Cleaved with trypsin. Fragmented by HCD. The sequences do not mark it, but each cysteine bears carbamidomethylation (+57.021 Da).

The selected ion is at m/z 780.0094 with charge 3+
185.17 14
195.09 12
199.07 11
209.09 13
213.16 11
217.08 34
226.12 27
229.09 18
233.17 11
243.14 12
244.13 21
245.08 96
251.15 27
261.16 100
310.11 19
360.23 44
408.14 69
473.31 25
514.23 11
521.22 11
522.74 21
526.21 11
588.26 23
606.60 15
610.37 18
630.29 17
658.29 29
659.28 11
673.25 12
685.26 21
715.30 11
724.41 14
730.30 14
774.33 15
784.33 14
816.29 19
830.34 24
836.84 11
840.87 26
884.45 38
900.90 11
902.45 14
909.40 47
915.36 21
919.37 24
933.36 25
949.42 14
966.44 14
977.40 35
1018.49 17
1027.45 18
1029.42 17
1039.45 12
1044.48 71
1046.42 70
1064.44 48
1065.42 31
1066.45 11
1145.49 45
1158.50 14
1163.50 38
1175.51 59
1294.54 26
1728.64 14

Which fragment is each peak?
y2: 261.16
y3: 360.23
y4: 473.31
y5: 610.37
y6: 724.41
y7: 884.45
y8: 1044.48
y8++: 522.74
y9: 1175.51
y9++: 588.26
y14++: 840.87
y15++: 909.40
b2: 245.08
b3: 408.14
b4: 521.22
b5: 658.29
b6: 715.30
b7: 830.34
b8: 977.40
b9: 1064.44
b10: 1163.50
b11: 1294.54
b14: 1728.64
b15++: 933.36
b17++: 1039.45
y2-H2O: 243.14
y2-NH3: 244.13
y8-NH3: 1027.45
y8-NH3++: 514.23
y9-NH3: 1158.50
y15-NH3++: 900.90
b9-H2O: 1046.42
b10-H2O: 1145.49
a2: 217.08
a5: 630.29
prec-NH3+++: 774.33
internal LV-CO: 185.17
internal HG: 195.09
internal LV: 213.16
internal LH: 251.15
internal HGD: 310.11

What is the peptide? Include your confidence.
DEYLHGDFSVMCCNHLVNK - near certain, 99%